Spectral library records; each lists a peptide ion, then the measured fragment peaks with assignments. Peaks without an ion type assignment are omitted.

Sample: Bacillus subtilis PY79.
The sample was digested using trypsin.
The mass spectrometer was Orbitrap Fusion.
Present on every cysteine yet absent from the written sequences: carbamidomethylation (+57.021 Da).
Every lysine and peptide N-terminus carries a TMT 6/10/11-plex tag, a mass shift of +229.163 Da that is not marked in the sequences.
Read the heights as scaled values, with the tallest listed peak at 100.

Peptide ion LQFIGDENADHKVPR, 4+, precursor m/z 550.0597
110.0717 11 imm. H
120.0812 36 imm. F
175.1195 7 y(1)
230.1709 29 whole tag
272.1727 10 y(2)
315.2606 8 a(1)
343.2555 22 b(1)
443.3196 9 a(2)
471.3146 100 b(2)
590.3884 26 a(3)
618.3835 69 b(3)
728.4999 7 y(4)
731.4681 5 b(4)
865.5599 66 y(5)
980.5865 10 y(6)
1051.6239 12 y(7)
1165.6675 16 y(8)
1294.7104 17 y(9)
1409.7362 9 y(10)
1466.7593 64 y(11)
1579.8444 5 y(12)
1580.8474 7 y(12) isotope
Estimated probability: 99%

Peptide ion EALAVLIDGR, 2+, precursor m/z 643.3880
158.0929 10 y(1)-NH3
175.1195 14 y(1)
215.1146 9 y(2)-NH3
230.1710 40 whole tag
232.1412 100 y(2)
284.1979 5 internal-LAV
330.1423 6 y(3)-NH3
331.2191 12 a(1)
347.1690 4 y(3)
355.2356 4 internal-ALAV
359.2141 22 b(1)
402.2565 7 a(2)
430.2517 25 b(2)
515.3413 6 a(3)
543.3365 32 b(3)
556.3127 4 y(5)-NH3
573.3373 6 y(5)
614.3739 70 b(4)
672.4072 5 y(6)
685.4478 5 a(5)
713.4427 62 b(5)
743.4443 12 y(7)
826.5273 28 b(6)
856.5290 10 y(8)
927.5659 24 y(9)
939.6121 5 b(7)
1054.6382 17 b(8)
Estimated probability: 99%